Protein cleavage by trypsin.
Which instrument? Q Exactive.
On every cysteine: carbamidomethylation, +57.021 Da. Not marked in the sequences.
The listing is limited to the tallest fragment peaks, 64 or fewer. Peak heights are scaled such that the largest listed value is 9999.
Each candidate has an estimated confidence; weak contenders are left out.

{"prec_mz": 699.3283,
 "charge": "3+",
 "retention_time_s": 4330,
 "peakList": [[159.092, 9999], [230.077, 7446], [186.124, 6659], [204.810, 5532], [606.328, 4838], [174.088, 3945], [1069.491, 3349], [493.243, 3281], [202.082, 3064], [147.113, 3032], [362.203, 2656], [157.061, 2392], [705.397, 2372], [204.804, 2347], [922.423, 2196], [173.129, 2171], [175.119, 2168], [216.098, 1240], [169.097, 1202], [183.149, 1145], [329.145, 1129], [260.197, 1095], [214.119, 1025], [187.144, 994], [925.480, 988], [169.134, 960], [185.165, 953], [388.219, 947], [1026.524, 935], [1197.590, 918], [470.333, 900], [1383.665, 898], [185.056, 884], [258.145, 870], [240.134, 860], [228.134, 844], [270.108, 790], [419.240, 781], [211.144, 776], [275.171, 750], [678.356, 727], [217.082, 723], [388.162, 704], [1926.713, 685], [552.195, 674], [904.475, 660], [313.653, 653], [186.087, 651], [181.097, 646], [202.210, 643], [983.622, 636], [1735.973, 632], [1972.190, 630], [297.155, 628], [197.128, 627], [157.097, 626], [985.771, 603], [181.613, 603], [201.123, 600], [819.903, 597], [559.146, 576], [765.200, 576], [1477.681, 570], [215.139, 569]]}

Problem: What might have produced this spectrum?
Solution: NSWSTHWGNTGYVLMSQK 99%

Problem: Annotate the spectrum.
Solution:
m/z 147.11: y1
m/z 275.17: y2
m/z 362.20: y3
m/z 493.24: y4
m/z 606.33: y5
m/z 705.40: y6
m/z 925.48: y8
m/z 1026.52: y9
m/z 1197.59: y11
m/z 1383.67: y12
m/z 202.08: b2
m/z 388.16: b3
m/z 258.15: y2-17
m/z 185.06: b2-17
m/z 174.09: a2
m/z 159.09: Imm-W

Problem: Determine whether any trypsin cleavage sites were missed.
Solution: Zero missed sites.

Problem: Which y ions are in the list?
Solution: y1, y2, y3, y4, y5, y6, y8, y9, y11 and y12.

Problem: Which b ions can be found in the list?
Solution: b2 and b3.